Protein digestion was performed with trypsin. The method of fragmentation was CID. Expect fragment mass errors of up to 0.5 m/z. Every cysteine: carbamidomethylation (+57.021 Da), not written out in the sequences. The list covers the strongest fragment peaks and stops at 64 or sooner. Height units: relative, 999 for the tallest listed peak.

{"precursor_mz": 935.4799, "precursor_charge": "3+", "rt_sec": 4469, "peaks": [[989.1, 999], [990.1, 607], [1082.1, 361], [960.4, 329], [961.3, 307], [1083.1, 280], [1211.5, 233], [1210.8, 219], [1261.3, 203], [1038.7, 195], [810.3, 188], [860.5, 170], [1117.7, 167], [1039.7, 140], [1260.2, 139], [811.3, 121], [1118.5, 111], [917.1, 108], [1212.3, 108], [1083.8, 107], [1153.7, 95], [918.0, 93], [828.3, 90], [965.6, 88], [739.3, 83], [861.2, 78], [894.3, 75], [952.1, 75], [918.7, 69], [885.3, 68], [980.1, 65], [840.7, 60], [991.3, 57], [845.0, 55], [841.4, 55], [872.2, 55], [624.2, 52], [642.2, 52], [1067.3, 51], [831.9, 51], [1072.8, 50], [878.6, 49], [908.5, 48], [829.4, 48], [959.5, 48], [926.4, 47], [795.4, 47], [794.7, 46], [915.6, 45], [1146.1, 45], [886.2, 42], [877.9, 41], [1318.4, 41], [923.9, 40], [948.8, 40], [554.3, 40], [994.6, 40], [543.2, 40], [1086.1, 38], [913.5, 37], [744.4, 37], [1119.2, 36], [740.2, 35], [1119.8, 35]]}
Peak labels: y8 (915.6) | y14 2+ (744.4) | y17 2+ (917.1) | y18 2+ (960.4) | y19 2+ (989.1) | y20 2+ (1038.7) | y21 2+ (1082.1) | y22 2+ (1117.7) | y24 2+ (1210.8) | y25 2+ (1260.2) | b7 (642.2) | b9 (828.3) | b9-H2O (810.3) | y16 2+ or b18 2+ (860.5) | b9-H2O iso1 (811.3) | b9 iso1 (829.4)
Peptide: TALVDAASVGSLMTTTEAAVVEAPKDEK
Probability correct: 0.90
Molecular formula: C119H202N30O45S
Error: +0.6 ppm
Explained intensity: 44%
Bonds covered: 10 of 27
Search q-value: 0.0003
Observed mass: 2803.418 Da
Stretches of unproven order: T1-L3, D5-A6, L12-T14, T15-V20, V21-K28